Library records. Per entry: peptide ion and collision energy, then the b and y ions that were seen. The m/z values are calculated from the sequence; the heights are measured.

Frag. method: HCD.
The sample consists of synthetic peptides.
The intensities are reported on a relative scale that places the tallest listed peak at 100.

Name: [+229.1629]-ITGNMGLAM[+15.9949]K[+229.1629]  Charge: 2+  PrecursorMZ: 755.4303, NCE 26
343.254 94 b1
376.276 45 y1
444.302 31 b2
501.323 11 b3
523.311 16 y2
584.307 4 y9^2
594.348 24 y3
615.366 25 b4
707.432 8 y4
746.407 100 b5
764.454 27 y5
803.428 15 b6
895.494 9 y6
916.512 26 b7
987.549 26 b8
1009.537 8 y7
1066.559 21 y8
1134.585 15 b9
1167.606 60 y9

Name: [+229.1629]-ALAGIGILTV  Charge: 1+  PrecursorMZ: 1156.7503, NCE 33
219.134 2 y2
301.207 32 b1
332.218 1 y3
414.291 49 b2
485.328 55 b3
542.350 81 b4
655.434 67 b5
712.456 100 b6
825.540 77 b7
938.624 43 b8
1039.671 15 b9

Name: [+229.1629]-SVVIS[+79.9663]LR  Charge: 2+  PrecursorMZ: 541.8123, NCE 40
175.119 100 y1
288.203 40 y2
317.202 26 b1
416.271 51 b2
515.339 82 b3
628.423 16 b4

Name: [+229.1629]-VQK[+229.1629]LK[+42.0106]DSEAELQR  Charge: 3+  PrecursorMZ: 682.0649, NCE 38
175.119 72 y1
303.178 8 y2
329.239 37 b1
407.781 28 b3^2
416.262 39 y3
457.297 14 b2
464.323 21 b4^2
545.304 5 y4
549.376 29 b5^2
606.889 100 b6^2
616.341 29 y5
650.405 17 b7^2
714.927 47 b8^2
745.384 5 y6
750.445 36 b9^2
794.449 9 y11^2
814.967 64 b10^2
832.416 61 y7
858.478 22 y12^2
871.509 11 b11^2
935.538 16 b12^2
947.443 17 y8
1117.548 11 y9
1230.632 9 y10

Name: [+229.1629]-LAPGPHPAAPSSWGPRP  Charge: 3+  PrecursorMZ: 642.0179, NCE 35
116.071 2 y1
343.254 7 b1
369.224 2 y3
401.742 46 b6^2
414.291 30 b2
426.246 4 y4
442.225 6 y8^2
450.269 7 b7^2
477.743 3 y9^2
485.787 24 b8^2
511.344 2 b3
521.306 13 b9^2
561.788 10 y11^2
568.366 100 b4
612.325 2 y5
665.418 8 b5
699.357 4 y6
755.881 3 y15^2
778.415 1 b14^2
786.389 6 y7
791.400 1 y16^2
802.477 21 b6
883.442 50 y8
954.479 19 y9
1025.516 18 y10
1122.569 56 y11
1259.628 3 y12

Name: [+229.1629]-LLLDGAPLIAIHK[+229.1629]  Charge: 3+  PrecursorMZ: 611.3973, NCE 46
257.171 48 y2^2
313.713 3 y3^2
343.254 41 b1
349.232 2 y4^2
376.276 93 y1
456.338 57 b2
513.335 82 y2
569.422 49 b3
626.419 20 y3
684.449 50 b4
697.456 20 y4
741.471 70 b5
810.540 7 y5
812.508 100 b6
909.561 7 b7
923.624 1 y6
1022.645 17 b8
1135.729 2 b9

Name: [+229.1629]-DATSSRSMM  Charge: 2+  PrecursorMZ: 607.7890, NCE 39
150.058 33 y1
281.099 17 y2
345.197 100 b1
416.234 38 b2
424.227 62 b6^2
467.743 16 b7^2
517.282 50 b3
524.232 7 y4
533.263 10 b8^2
604.314 53 b4
611.264 9 y5
691.346 29 b5
698.296 10 y6
799.344 12 y7
870.381 83 y8

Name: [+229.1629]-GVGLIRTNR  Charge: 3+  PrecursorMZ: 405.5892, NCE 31
175.119 30 y1
273.659 2 y4^2
287.192 8 b1
289.162 6 y2
330.201 3 y5^2
386.260 14 b2
386.743 2 y6^2
390.210 33 y3
413.279 14 b6^2
415.254 7 y7^2
443.282 100 b3
463.803 4 b7^2
464.788 8 y8^2
520.824 34 b8^2
546.311 1 y4
556.366 83 b4
669.450 8 b5
829.500 2 y7

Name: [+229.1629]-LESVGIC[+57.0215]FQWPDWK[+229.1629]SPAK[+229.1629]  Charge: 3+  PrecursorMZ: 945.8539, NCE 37
343.254 24 b1
376.276 31 y1
447.313 5 y2
472.297 34 b2
494.831 8 y5^2
544.366 59 y3
559.329 34 b3
587.871 100 y6^2
631.398 58 y4
645.385 3 y7^2
658.397 31 b4
693.911 53 y8^2
715.419 54 b5
786.951 19 y9^2
828.503 40 b6
850.980 3 y10^2
924.514 3 y11^2
1004.529 2 y12^2
1089.582 6 y14^2
1103.082 4 b14^2
1135.602 12 b8
1146.598 2 b15^2
1174.735 11 y6
1182.632 1 y16^2
1247.154 2 y17^2
1263.661 22 b9
1289.762 5 y7
1386.815 21 y8
1449.740 5 b10
1572.894 2 y9
1661.819 2 b12

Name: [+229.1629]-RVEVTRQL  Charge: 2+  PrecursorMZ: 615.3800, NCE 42
132.102 5 y1
260.160 9 y2
386.271 22 b1
416.262 9 y3
485.803 58 b6^2
549.833 17 b7^2
614.382 22 b3
616.378 100 y5
745.420 7 y6
814.498 10 b5
844.489 28 y7

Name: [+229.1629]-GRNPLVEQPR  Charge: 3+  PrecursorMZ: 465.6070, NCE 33
175.119 23 y1
222.150 50 b2^2
272.172 21 y2
279.172 99 b3^2
314.674 2 y5^2
327.698 9 b4^2
384.240 27 b5^2
400.230 37 y3
419.743 6 y7^2
433.774 34 b6^2
443.293 5 b2
498.295 90 b7^2
529.273 59 y4
554.815 2 y9^2
562.325 100 b8^2
610.851 11 b9^2
628.341 94 y5
741.425 11 y6
838.478 50 y7
952.521 7 y8
995.584 4 b7

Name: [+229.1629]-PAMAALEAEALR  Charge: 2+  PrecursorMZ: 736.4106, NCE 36
175.119 83 y1
359.240 100 y3
398.260 54 b2
529.301 38 b3
559.320 66 y5
600.338 48 b4
671.375 78 b5
784.459 52 b6
872.484 40 y8
913.501 59 b7
943.521 54 y9
984.539 69 b8
1074.561 32 y10
1113.581 65 b9
1297.702 38 b11

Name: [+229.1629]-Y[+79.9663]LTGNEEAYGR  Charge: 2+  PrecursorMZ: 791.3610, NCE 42
175.119 76 y1
232.140 39 y2
395.204 29 y3
466.241 87 y4
473.200 100 b1
586.284 39 b2
595.283 46 y5
687.332 29 b3
724.326 15 y6
744.353 22 b4
838.369 11 y7
858.396 48 b5
895.390 36 y8
987.439 31 b6
996.438 33 y9
1109.522 23 y10
1116.481 28 b7
1187.518 13 b8

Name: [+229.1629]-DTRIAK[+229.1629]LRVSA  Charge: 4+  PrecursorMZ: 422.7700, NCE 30
301.677 1 b3^2
345.197 38 b1
448.628 100 y10^3
451.803 1 y6^2
487.321 3 y7^2
543.863 4 y8^2